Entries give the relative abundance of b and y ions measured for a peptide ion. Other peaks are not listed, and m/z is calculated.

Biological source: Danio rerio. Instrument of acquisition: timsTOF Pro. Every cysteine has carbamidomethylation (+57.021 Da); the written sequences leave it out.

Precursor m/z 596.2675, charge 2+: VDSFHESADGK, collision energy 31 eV
215.103 66 b2
302.135 89 b3
390.198 39 y4
586.262 82 b5
606.273 82 y6
715.305 20 b6
743.332 100 y7
890.400 36 y8
988.401 16 b9

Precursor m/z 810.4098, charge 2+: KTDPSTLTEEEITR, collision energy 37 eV
345.177 100 b3
389.251 87 y3
442.230 31 b4
518.293 49 y4
529.262 28 b5
630.309 40 b6
647.336 12 y5
743.393 73 b7
776.378 15 y6
844.441 47 b8
877.426 45 y7
990.510 59 y8
1091.558 16 y9
1102.526 40 b10
1178.590 68 y10
1275.643 77 y11
1390.670 27 y12
1491.717 81 y13

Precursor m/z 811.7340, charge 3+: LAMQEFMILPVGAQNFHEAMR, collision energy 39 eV
306.159 12 y2
444.228 26 b4
573.270 46 b5
678.828 100 y12(2+)
720.339 59 b6
735.370 35 y13(2+)
790.366 13 y6
791.912 44 y14(2+)
857.432 73 y15(2+)
904.409 49 y7
930.966 55 y16(2+)
964.463 16 b8
995.487 72 y17(2+)
1103.505 11 y9
1125.037 44 y19(2+)
1160.527 32 y10
1259.595 23 y11
1401.727 11 b13

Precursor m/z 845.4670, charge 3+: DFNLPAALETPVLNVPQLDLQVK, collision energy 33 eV
263.103 63 b2
377.146 44 b3
470.777 79 y8(2+)
490.230 15 b4
520.311 79 y9(2+)
577.332 100 y10(2+)
658.320 59 b6
715.435 76 y6
731.935 94 y13(2+)
842.441 16 b8
903.522 49 y16(2+)
940.546 18 y8
971.483 13 b9
1023.086 79 y19(2+)
1153.658 19 y10

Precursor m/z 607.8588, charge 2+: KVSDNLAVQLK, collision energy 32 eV
228.171 37 b2
260.197 55 y2
315.203 29 b3
388.255 100 y3
430.230 88 b4
487.324 42 y4
544.273 51 b5
558.361 33 y5
657.357 39 b6
671.445 31 y6
728.394 60 b7
785.488 72 y7
827.462 21 b8
900.515 39 y8
955.521 36 b9
987.547 62 y9
1068.605 40 b10
1086.615 29 y10

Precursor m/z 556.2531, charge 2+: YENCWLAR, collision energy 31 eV
246.156 45 y2
293.113 28 b2
359.240 44 y3
407.156 21 b3
545.319 93 y4
567.187 48 b4
705.350 57 y5
819.393 100 y6
948.436 41 y7

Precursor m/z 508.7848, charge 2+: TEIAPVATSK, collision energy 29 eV
231.098 16 b2
234.145 14 y2
335.193 14 y3
344.182 23 b3
406.230 13 y4
415.219 12 b4
505.298 19 y5
512.271 2 b5
602.351 100 y6
673.388 51 y7
786.472 35 y8
915.515 6 y9

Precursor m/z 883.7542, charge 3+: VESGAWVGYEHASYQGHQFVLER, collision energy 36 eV
444.209 85 b5
630.288 52 b6
663.382 79 y5
786.378 65 b8
791.441 81 y6
932.442 62 y15(2+)
960.953 17 y16(2+)
985.521 50 y8
1103.527 19 y18(2+)
1167.556 100 y20(2+)

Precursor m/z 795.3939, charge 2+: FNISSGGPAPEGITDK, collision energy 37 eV
262.119 100 b2
262.140 6 y2
363.187 46 y3
375.203 43 b3
462.235 30 b4
476.271 28 y4
533.293 32 y5
549.267 27 b5
606.288 23 b6
662.336 12 y6
663.310 20 b7
759.388 88 y7
760.362 13 b8
830.425 23 y8
831.400 28 b9
927.478 34 y9
928.452 6 b10
984.500 26 y10
1041.521 41 y11
1057.495 12 b11
1114.516 22 b12
1128.553 30 y12
1215.585 27 y13
1227.600 20 b13
1442.712 15 y15

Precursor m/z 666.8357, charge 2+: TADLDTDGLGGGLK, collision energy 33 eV
288.119 100 b3
374.240 41 y4
401.203 12 b4
431.261 44 y5
516.230 37 b5
544.345 23 y6
601.367 87 y7
716.394 61 y8
789.326 49 b8
817.441 67 y9
932.468 66 y10
1045.552 26 y11
1160.579 37 y12
1231.616 22 y13